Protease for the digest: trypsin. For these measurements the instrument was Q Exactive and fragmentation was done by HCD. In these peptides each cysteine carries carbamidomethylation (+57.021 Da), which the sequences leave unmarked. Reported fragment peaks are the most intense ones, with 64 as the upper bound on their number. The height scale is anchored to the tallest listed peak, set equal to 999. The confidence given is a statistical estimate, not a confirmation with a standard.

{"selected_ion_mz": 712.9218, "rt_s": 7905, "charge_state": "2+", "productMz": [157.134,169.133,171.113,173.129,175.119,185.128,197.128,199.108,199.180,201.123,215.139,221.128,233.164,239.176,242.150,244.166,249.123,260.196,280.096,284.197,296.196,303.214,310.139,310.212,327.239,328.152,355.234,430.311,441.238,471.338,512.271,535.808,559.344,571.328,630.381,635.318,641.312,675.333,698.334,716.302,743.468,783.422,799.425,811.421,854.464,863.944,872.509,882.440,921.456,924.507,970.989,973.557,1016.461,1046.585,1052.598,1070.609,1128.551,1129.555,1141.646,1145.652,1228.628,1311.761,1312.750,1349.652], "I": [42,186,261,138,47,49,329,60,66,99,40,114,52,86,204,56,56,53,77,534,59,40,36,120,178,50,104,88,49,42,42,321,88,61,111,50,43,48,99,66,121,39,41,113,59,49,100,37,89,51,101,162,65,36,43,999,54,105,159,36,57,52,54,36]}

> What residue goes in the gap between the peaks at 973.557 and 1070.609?
They sit 97.052 apart, and that matches proline (P) (residue mass 97.053).

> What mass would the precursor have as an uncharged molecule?
1423.829 Da; that is (m/z − 1.00728) times 2.

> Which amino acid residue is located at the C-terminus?
It is lysine (K).

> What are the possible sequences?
{"IGLAPTELAEGIIK": "high"}

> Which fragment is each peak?
y2 260.196; y5 559.344; y6 630.381; y7 743.468; y8 872.509; y9 973.557; y10 1070.609; y10^2+ 535.808; y11 1141.646; y11^2+ 571.328; y13 1311.761; b2 171.113; b3 284.197; b4 355.234; y10-H2O 1052.598; a4 327.239; LA-CO internal 157.134; LA internal 185.128; PT internal 199.108; GLA internal 242.150; PTE-H2O internal 310.139; PTE internal 328.152; PTEL internal 441.238; PTELA internal 512.271; PTELAE internal 641.312

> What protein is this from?
N-methylhydantoinase A (hyuA, O66925), residues 392 to 405.

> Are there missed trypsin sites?
No.